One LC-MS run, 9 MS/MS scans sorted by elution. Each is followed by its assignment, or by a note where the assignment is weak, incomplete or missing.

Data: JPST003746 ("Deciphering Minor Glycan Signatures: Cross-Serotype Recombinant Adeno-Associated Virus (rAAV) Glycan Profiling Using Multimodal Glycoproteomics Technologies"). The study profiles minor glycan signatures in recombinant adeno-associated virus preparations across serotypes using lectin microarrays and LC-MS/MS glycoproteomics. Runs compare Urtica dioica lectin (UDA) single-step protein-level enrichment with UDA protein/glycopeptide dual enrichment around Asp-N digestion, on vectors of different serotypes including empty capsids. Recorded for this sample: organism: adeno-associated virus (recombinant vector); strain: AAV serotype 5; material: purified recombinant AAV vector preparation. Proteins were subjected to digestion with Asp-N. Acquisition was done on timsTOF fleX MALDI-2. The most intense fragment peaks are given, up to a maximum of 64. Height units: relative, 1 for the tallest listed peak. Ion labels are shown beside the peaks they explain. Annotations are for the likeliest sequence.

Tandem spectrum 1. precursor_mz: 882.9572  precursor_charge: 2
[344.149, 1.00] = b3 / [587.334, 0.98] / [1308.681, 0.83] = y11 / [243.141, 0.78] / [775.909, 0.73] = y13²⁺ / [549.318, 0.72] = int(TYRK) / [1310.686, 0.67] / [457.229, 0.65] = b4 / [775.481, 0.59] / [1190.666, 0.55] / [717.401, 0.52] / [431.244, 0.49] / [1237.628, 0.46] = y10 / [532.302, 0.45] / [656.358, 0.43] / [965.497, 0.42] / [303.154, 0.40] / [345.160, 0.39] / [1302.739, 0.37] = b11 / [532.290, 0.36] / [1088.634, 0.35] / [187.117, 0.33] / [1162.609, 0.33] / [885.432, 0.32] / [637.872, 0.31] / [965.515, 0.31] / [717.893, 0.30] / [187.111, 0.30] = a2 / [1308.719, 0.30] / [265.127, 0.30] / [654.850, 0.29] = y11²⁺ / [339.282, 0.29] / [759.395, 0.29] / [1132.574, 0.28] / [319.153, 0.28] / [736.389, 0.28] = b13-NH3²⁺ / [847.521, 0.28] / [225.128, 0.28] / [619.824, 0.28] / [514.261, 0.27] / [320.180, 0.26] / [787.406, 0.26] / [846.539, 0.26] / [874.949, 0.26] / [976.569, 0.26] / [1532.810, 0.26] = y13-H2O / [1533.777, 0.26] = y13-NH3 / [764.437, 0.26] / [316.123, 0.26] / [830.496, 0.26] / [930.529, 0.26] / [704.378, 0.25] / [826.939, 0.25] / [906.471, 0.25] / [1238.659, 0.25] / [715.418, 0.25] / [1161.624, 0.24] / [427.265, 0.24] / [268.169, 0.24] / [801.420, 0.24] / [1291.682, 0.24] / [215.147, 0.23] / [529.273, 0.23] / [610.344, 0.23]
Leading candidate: DVEIATYRKLLEGEE
Estimated confidence: 80%
Could also be: none of these - 20%

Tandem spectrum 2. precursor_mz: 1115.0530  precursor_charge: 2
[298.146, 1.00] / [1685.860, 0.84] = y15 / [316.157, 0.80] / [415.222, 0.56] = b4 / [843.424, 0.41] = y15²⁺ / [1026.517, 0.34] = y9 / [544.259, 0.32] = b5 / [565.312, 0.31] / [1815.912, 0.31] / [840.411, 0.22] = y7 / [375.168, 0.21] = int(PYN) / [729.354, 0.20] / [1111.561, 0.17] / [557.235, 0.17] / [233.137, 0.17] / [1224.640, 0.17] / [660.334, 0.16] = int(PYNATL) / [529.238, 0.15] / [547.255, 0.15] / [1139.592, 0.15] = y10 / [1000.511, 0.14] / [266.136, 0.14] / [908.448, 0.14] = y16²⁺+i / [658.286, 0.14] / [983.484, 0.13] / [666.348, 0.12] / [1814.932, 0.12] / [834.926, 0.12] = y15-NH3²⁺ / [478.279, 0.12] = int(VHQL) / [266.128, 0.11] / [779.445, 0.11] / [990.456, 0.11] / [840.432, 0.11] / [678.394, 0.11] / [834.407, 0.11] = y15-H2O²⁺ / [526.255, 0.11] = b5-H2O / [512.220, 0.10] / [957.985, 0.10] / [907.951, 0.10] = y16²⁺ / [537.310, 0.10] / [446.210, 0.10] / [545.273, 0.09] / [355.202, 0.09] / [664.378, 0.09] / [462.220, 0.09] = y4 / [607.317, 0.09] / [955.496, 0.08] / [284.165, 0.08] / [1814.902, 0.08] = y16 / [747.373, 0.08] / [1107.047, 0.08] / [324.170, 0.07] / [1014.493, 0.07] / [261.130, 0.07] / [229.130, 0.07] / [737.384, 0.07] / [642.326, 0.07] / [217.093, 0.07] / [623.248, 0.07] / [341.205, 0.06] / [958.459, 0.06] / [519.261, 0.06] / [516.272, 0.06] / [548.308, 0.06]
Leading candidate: DTVVEPYNATLSVHQLVENT
Estimated confidence: 90%

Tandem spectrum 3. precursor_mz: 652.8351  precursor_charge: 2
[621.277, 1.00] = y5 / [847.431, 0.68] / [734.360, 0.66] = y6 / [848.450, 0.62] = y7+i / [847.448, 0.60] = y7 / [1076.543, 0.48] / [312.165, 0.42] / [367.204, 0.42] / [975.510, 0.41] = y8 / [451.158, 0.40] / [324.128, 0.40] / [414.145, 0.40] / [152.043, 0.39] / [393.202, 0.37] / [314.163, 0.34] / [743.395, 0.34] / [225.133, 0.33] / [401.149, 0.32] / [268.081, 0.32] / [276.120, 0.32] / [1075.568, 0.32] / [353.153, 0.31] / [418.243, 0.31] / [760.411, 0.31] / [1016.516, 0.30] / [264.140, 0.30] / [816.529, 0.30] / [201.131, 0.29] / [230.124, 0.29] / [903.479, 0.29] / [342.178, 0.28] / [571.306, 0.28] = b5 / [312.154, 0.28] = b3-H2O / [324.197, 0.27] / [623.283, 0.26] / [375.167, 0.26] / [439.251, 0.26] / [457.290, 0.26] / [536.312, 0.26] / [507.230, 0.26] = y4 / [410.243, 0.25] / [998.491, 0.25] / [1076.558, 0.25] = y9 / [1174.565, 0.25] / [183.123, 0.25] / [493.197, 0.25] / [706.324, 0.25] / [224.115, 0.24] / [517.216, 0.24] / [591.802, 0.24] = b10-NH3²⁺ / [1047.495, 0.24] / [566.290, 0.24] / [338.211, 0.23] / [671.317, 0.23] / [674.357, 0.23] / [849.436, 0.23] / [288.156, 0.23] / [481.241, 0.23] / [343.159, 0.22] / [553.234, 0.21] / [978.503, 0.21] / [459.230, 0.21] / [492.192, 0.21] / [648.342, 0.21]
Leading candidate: DLTQLLNNMRS
Estimated confidence: 99%
Cleavage: one end was not made by the enzyme

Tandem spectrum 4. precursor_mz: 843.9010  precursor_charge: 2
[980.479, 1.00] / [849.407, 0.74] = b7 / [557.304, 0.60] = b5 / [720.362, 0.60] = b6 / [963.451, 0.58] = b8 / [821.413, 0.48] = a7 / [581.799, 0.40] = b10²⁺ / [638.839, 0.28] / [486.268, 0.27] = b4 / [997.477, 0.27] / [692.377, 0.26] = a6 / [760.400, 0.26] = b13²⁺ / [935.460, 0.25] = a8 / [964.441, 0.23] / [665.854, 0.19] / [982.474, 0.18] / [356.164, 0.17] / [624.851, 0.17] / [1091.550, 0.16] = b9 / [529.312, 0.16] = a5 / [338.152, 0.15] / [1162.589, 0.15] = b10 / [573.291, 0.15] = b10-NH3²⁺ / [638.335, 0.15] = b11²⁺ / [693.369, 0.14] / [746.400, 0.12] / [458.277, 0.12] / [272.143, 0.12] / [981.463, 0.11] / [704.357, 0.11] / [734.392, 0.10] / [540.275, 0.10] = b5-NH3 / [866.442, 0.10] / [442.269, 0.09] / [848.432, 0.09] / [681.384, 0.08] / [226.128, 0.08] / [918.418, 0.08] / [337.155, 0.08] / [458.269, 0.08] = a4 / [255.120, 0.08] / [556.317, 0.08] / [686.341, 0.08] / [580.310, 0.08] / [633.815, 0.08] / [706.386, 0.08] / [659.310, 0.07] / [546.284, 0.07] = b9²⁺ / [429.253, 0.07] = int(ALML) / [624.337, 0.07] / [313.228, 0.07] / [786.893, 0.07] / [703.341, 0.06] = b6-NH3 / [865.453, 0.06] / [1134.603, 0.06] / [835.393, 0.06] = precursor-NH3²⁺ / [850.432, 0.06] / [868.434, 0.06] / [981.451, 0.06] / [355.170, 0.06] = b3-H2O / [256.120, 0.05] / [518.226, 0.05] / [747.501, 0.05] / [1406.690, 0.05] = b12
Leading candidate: DRTIAYENKALMLC[+45.9877]
Estimated confidence: 90%

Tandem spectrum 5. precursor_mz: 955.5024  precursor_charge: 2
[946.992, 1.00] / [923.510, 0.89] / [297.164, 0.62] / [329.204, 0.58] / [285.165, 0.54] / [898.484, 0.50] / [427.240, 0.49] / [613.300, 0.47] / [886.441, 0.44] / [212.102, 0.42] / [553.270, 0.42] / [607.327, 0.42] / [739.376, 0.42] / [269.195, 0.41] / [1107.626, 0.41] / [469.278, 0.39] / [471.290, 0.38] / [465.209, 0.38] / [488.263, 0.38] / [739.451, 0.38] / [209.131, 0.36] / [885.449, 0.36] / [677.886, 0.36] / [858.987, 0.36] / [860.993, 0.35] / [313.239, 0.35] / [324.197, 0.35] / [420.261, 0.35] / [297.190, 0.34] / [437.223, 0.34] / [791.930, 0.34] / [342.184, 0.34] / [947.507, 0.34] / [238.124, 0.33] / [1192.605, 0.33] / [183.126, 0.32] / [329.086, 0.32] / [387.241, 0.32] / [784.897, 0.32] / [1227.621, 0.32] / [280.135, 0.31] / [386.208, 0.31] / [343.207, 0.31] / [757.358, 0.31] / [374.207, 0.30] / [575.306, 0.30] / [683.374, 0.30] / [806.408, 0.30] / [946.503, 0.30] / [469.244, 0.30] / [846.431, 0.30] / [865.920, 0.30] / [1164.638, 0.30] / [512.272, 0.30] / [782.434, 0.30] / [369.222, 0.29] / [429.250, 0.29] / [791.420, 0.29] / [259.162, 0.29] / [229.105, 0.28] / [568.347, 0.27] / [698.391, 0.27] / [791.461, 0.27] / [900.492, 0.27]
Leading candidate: unidentified

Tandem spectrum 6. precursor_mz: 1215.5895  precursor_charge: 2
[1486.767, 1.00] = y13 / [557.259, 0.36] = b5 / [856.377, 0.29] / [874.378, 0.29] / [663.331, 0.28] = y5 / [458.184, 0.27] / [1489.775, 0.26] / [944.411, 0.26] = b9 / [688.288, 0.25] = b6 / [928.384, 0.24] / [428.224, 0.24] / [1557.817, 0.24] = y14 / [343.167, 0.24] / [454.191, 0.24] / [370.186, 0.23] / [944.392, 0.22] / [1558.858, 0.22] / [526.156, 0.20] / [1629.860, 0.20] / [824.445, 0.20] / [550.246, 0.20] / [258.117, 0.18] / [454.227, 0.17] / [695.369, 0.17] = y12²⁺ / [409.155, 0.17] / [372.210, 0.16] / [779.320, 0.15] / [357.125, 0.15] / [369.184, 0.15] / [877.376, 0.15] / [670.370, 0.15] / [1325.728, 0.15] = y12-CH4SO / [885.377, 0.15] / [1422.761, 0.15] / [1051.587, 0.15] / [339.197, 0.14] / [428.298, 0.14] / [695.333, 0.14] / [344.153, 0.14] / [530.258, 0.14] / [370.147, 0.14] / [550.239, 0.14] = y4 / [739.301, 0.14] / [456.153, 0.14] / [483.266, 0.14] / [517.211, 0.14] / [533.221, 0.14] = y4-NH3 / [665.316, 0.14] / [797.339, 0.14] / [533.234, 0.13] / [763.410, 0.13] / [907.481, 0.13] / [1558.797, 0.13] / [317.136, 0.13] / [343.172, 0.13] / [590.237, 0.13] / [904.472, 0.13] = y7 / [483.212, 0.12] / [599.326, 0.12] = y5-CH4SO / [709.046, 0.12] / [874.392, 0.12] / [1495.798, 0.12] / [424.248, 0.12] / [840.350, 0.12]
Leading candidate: DVNVEMNAAPGVDLTQLLNNM(ox)R
Estimated confidence: 90%
Cleavage: one end was not made by the enzyme

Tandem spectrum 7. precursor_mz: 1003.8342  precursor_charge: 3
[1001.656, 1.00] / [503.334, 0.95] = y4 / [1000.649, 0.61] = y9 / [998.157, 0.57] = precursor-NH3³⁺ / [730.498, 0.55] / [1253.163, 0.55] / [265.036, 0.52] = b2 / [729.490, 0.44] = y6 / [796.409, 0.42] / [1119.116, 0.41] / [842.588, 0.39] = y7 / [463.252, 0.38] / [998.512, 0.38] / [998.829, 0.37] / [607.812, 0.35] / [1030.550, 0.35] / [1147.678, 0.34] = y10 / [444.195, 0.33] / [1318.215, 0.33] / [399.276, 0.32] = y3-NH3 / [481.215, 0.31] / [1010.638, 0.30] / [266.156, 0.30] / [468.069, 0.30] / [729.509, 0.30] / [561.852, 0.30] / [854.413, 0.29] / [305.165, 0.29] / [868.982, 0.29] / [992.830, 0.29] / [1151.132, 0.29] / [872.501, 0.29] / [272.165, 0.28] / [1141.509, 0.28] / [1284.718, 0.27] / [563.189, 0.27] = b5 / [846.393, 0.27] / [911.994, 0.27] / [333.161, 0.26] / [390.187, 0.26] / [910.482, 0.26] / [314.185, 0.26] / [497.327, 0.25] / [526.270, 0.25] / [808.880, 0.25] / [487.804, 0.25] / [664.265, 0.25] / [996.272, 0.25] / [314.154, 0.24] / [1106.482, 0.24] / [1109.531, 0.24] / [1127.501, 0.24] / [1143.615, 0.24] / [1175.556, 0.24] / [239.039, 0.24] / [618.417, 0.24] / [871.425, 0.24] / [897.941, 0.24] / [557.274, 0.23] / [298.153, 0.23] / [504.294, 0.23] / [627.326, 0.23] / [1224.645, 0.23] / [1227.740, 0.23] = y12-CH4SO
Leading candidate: DC[+45.9877]LQGFQLTHSLGGGTGSGM[+15.9949]GTLLISKIR
Estimated confidence: 75%
Could also be: DC[+45.9877]LQGFQLTHSLGGGTGSGM[+15.9949]GTLLLSKIR - 10%
The I/L forms fit the peaks equally well.

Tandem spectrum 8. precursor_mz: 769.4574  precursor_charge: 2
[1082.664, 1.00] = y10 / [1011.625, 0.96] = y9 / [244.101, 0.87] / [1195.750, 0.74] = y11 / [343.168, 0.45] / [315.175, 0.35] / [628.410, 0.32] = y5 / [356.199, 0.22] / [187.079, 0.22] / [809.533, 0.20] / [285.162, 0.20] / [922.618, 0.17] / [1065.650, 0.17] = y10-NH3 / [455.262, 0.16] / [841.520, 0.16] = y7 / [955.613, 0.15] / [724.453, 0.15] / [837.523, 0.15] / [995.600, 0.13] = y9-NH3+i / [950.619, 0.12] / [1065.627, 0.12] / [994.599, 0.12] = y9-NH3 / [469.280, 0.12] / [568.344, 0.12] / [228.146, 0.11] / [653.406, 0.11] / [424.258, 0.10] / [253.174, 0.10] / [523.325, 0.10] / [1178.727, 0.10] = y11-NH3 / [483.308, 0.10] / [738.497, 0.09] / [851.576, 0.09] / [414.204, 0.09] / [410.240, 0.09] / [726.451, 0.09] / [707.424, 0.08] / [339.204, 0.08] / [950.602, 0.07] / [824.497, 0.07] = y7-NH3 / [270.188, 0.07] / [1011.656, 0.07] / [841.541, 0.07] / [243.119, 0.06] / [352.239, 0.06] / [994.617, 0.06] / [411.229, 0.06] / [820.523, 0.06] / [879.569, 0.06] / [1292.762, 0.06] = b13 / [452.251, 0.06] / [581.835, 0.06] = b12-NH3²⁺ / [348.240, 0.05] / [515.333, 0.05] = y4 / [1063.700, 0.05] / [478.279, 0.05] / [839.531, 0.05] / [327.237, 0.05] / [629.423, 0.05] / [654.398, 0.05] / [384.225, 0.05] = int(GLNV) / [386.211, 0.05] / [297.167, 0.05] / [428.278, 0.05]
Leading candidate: DAGVIAGLNVLRIIN
Estimated confidence: 99%
Cleavage: one end was not made by the enzyme

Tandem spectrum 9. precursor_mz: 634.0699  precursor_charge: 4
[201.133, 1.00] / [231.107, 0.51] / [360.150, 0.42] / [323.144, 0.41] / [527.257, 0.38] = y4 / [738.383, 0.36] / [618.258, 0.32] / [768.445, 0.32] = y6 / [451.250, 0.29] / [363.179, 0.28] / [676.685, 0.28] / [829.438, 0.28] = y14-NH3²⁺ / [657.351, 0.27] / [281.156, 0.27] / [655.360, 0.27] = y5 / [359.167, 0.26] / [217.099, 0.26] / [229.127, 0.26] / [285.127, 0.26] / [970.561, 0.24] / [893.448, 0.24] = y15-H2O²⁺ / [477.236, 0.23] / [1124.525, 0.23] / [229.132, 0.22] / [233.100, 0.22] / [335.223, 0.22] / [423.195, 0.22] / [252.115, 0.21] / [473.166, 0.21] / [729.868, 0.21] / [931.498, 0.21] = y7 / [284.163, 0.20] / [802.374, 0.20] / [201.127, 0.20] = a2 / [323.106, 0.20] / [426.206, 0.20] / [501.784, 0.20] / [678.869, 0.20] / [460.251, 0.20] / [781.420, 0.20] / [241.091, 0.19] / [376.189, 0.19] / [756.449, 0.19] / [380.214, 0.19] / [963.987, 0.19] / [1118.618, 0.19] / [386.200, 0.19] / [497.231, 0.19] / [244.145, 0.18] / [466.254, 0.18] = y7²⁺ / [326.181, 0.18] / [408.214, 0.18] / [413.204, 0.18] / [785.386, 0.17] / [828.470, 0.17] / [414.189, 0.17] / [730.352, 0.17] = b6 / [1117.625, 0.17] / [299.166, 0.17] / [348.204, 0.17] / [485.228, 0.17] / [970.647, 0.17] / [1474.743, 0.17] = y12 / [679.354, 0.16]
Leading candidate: DLEMQIESLTEELAYLKKNHE
Estimated confidence: 90%
Cleavage: one end was not made by the enzyme